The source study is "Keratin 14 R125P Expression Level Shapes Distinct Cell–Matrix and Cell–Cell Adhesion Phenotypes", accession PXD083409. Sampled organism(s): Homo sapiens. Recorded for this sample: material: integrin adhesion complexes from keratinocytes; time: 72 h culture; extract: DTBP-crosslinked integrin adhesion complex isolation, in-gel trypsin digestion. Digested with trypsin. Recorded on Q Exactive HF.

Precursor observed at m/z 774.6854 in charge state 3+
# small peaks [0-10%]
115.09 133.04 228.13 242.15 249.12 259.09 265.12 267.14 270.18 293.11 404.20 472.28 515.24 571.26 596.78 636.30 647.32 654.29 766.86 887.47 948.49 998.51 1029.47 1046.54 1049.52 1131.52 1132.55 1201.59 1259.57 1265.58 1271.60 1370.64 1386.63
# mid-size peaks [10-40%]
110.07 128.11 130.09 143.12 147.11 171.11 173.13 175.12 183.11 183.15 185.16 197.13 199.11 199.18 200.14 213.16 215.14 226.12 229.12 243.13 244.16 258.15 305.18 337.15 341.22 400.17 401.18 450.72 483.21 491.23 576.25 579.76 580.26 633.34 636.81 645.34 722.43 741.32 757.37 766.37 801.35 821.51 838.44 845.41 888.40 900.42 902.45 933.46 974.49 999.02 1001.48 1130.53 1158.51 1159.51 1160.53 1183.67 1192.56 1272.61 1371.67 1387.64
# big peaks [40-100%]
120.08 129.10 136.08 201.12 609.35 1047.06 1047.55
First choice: M[Oxidation]QKGDPQVYEELFSYSC[Carbamidomethyl]PK 0.99
Modified residues: oxidation on M1 and carbamidomethylation on C17; Theoretical neutral mass: 2321.0344 Da; Precursor mass error: -0.0 ppm; Bond coverage: 14 of 18; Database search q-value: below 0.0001; Protein: Eukaryotic translation initiation factor 3 subunit L (EIF3L, Q9Y262); Position in protein: 401-419; Neutral mass: 2321.034 Da
Peaks accounted for: imm(F) at 120.08; y1-H2O at 129.10; y1-NH3 at 130.09; imm(C(cam)) at 133.04; imm(Y) at 136.08; y1 at 147.11; y2 at 244.16; b6(2+) at 337.15; b7(2+) at 401.18; b3 at 404.20; b8(2+) at 450.72; y4 at 491.23; b5 at 576.25; b10(2+) at 596.78; y5 at 654.29; y6 at 741.32; b7 at 801.35; y7 at 888.40; b8 at 900.42; y8 at 1001.48; y9 at 1130.53; y10 at 1259.57